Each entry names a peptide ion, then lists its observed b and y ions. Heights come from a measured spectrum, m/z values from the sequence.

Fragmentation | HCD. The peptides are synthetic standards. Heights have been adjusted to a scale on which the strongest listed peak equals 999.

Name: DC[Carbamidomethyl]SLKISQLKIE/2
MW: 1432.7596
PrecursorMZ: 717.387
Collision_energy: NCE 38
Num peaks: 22
148.060 290 y1
261.145 537 y2
276.065 902 b2
363.097 999 b3
389.239 473 y3
402.700 11 b7^2
466.729 11 b8^2
476.181 269 b4
479.800 21 y8^2
502.324 97 y4
604.276 129 b5
630.382 21 y5
643.860 97 b11^2
717.360 569 b6
804.392 172 b7
830.498 54 y7
932.451 258 b8
958.593 75 y8
1045.535 129 b9
1071.677 11 y9
1158.709 11 y10
1173.630 11 b10

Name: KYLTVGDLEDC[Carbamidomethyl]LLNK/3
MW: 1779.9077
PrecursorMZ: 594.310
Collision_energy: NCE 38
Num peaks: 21
147.113 260 y1
261.156 949 y2
292.166 90 b2
324.181 30 y5^2
374.240 549 y3
389.211 10 b7^2
405.250 290 b3
487.324 240 y4
506.297 320 b4
605.366 260 b5
647.354 330 y5
662.387 120 b6
762.381 629 y6
777.414 999 b7
890.498 180 b8
891.424 360 y7
1004.508 30 y8
1019.541 40 b9
1134.568 40 b10
1176.557 30 y10
1294.598 20 b11

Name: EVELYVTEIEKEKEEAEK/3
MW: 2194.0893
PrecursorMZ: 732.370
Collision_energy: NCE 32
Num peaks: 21
147.113 210 y1
229.118 270 b2
276.155 90 y2
347.193 60 y3
358.161 170 b3
476.235 60 y4
605.278 70 y5
616.822 90 y10^2
681.343 120 y11^2
731.869 999 y12^2
733.377 120 b6
781.401 679 y13^2
862.415 110 y7
862.933 999 y14^2
919.475 380 y15^2
983.996 450 y16^2
990.510 130 y8
1119.553 140 y9
1232.637 70 y10
1361.679 50 y11
1462.727 100 y12

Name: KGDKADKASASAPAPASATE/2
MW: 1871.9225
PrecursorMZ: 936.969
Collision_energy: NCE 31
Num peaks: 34
148.060 30 y1
186.124 20 b2
249.108 130 y2
301.151 80 b3
320.145 10 y3
407.177 40 y4
429.246 60 b4
500.283 40 b5
565.794 50 b12^2
575.267 999 y6
614.320 60 b13^2
615.310 160 b6
646.304 60 y7
649.839 230 b14^2
698.365 80 b15^2
733.884 310 b16^2
743.357 470 y8
777.400 240 b17^2
786.897 20 y17^2
812.918 400 b18^2
844.410 30 y18^2
863.442 300 b19^2
872.921 50 y19^2
901.474 90 b9
972.511 130 b10
1059.543 150 b11
1130.580 529 b12
1227.633 40 b13
1258.627 50 y14
1298.670 679 b14
1373.654 20 y15
1444.691 10 y16
1466.760 50 b16
1624.829 10 b18

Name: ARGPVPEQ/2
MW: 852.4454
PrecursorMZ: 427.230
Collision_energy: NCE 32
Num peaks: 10
147.076 480 y1
228.146 80 b2
276.119 60 y2
285.167 30 b3
289.674 50 b6^2
373.172 270 y3
382.220 30 b4
481.288 999 b5
578.341 20 b6
707.383 320 b7

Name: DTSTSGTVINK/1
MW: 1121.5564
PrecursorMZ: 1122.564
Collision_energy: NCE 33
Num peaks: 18
147.113 138 y1
217.082 172 b2
261.156 930 y2
304.114 86 b3
374.240 999 y3
405.162 138 b4
473.308 689 y4
492.194 138 b5
549.215 207 b6
574.356 293 y5
631.377 500 y6
650.263 740 b7
718.409 413 y7
749.331 431 b8
819.457 190 y8
862.415 138 b9
906.489 155 y9
1007.537 207 y10

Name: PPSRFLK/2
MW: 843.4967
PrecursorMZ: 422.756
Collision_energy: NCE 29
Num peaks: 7
147.113 60 y1
195.113 10 b2
349.703 40 b6^2
374.229 370 y6^2
650.398 100 y5
698.398 40 b6
747.451 999 y6

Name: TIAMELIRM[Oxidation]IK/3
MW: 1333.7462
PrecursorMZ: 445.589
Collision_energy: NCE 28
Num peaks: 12
147.113 50 y1
215.139 90 b2
260.197 20 y2
395.254 20 y6^2
459.776 50 y7^2
525.296 100 y8^2
560.815 999 y9^2
563.333 30 y4
617.357 80 y10^2
676.417 40 y5
789.502 40 y6
918.544 60 y7

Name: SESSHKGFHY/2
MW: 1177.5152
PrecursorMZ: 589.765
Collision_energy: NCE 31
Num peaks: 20
182.081 160 y1
217.082 539 b2
304.114 100 b3
319.140 400 y2
394.696 190 y6^2
438.212 130 y7^2
466.208 50 y3
481.728 539 y8^2
499.228 999 b9^2
523.230 270 y4
528.205 100 b5
546.249 90 y9^2
651.325 290 y5
656.300 120 b6
713.321 50 b7
788.384 190 y6
860.390 120 b8
875.416 110 y7
962.448 280 y8
997.449 20 b9

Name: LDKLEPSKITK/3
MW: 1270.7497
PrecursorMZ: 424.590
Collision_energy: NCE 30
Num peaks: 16
147.113 220 y1
229.118 150 b2
248.160 300 y2
337.216 559 y6^2
357.213 230 b3
361.245 240 y3
458.279 110 y8^2
470.297 150 b4
489.340 120 y4
522.327 500 y9^2
576.372 220 y5
579.840 799 y10^2
599.340 310 b5
673.424 999 y6
802.467 310 y7
915.551 350 y8

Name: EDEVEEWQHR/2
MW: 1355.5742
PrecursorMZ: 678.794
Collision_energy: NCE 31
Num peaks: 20
175.119 220 y1
245.077 290 b2
312.178 260 y2
374.119 390 b3
378.183 20 y5^2
440.236 230 y3
442.704 70 y6^2
473.188 60 b4
492.238 110 y7^2
556.760 90 y8^2
602.230 30 b5
614.273 70 y9^2
626.316 440 y4
731.273 30 b6
755.358 519 y5
884.401 999 y6
983.469 320 y7
1112.512 100 y8
1182.470 10 b9
1227.539 30 y9